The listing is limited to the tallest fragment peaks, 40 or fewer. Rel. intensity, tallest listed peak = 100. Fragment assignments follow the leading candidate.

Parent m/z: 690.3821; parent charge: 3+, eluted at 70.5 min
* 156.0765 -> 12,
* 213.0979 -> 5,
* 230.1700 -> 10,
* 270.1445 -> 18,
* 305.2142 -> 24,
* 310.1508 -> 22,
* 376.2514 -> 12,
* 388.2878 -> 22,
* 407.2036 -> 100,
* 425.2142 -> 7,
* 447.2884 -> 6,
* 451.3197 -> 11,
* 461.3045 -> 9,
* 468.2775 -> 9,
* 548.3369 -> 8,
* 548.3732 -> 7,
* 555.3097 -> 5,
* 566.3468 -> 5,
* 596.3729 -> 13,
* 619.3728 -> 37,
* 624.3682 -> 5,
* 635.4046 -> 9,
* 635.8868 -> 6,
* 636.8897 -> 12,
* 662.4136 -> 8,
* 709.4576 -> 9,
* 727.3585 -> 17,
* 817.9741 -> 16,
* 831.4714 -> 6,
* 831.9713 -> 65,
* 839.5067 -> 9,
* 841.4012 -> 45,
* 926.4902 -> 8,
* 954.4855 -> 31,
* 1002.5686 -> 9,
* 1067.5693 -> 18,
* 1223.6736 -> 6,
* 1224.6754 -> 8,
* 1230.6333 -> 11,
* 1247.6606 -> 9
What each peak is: y_1 +H at 156.0765, y_2 +G at 213.0979, y_3 +P at 310.1508, y_4 +P at 407.2036, y_5 +K[+304.2071] at 839.5067, y_6 +Y at 1002.5686, b_1 +[+304.2071]-Y at 468.2775, b_2 +S at 555.3097, b_4 +GD at 727.3585, b_5 +N at 841.4012, b_6 +I at 954.4855, b_7 +I at 1067.5693, b_8 +Y at 1230.6333, b_9++ +K[+304.2071] at 831.9713, a_6 at 926.4902, int. YK[+304.2071] at 596.3729, int. IYK[+304.2071] at 709.4576, whole tag at 305.2142
Peptide call: [+304.2071]-YSGDNIIYK[+304.2071]PPGH 99%
PTMs: a TMTpro tag on the N-terminus and a TMTpro tag on K9
Matched intensity: 63%
Bond coverage: 11 of 12
Protein match: Endoplasmic reticulum resident protein 44 (ERP44, Q9BS26)
Position in protein: 204-216
Species: Homo sapiens
Neutral mass: 2068.124 Da
Termini: one end was not made by the enzyme
Residues the ladder does not order: G3-D4

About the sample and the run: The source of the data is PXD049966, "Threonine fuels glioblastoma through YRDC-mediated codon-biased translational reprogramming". Taxon: Homo sapiens. The study asks how threonine and the tRNA t6A-modifying enzyme YRDC support elevated translation in glioblastoma stem cells. Proteomes of patient-derived glioblastoma stem cells grown in control or threonine-altered medium were compared using multiplexed TMTpro labelling. Conditions of this sample: strain: GSC456; material: glioblastoma stem cells; health: glioblastoma; fraction: 04. Proteolysis: trypsin. Measured on Orbitrap Fusion Lumos (HCD).